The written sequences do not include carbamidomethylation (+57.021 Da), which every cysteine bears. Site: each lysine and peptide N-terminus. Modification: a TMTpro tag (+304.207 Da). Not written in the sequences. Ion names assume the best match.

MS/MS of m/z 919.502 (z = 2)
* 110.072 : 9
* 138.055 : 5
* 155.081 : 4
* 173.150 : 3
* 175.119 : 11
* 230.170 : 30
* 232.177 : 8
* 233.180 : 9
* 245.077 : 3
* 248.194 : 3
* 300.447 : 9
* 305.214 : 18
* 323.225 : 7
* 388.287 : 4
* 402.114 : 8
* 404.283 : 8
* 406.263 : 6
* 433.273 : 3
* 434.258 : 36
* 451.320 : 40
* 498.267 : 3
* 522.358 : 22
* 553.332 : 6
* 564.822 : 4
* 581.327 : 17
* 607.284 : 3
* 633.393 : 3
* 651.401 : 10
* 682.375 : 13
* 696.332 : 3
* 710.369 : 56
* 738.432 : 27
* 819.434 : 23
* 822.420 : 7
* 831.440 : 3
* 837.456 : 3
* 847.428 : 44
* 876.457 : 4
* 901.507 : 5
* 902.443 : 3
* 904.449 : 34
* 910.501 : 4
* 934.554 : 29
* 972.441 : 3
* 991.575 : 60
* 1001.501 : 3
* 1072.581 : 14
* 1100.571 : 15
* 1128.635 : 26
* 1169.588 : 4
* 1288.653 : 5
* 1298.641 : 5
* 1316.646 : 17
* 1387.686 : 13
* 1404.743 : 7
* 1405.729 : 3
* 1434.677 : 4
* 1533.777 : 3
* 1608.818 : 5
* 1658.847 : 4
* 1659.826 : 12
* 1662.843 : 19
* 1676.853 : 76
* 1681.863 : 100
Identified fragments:
451.320 → y1
522.358 → y2
651.401 → y3
738.432 → y4
934.554 → y6
991.575 → y7
1128.635 → y8
564.822 → y8++
1404.743 → y10
434.258 → b1
581.327 → b2
710.369 → b3
847.428 → b4
904.449 → b5
1001.501 → b6
1100.571 → b7
1316.646 → b9
1387.686 → b10
633.393 → y3-H2O
1169.588 → b8-H2O
1298.641 → b9-H2O
406.263 → a1
553.332 → a2
682.375 → a3
819.434 → a4
876.457 → a5
1072.581 → a7
1288.653 → a9
910.501 → p-H2O++
155.081 → int GP
110.072 → immonium H
305.214 → tag ion
Match: EFEHGPVSEAK
Est. probability: 0.99
Chemical formula: C70[13C]14H130N16[15N]4O25
Calculated monoisotopic mass: 1836.9867 Da
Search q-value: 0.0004
Protein match: Xin actin-binding repeat-containing protein 2 (XIRP2, A4UGR9)
Location: 3164-3174
Taxon: Homo sapiens
Observed mass: 1836.989 Da
Residues the ladder does not order: none

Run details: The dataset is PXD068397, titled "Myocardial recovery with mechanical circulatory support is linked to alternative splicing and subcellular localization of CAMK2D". The sample was sourced from Homo sapiens. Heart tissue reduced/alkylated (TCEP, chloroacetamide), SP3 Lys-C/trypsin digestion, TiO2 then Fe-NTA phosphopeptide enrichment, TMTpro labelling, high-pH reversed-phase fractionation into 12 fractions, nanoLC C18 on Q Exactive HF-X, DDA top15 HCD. Digested with trypsin. Mass spectrometer used: Q Exactive HF-X. These are deconvoluted peaks, so an ion of higher charge, the precursor included, can appear at its 1+ m/z.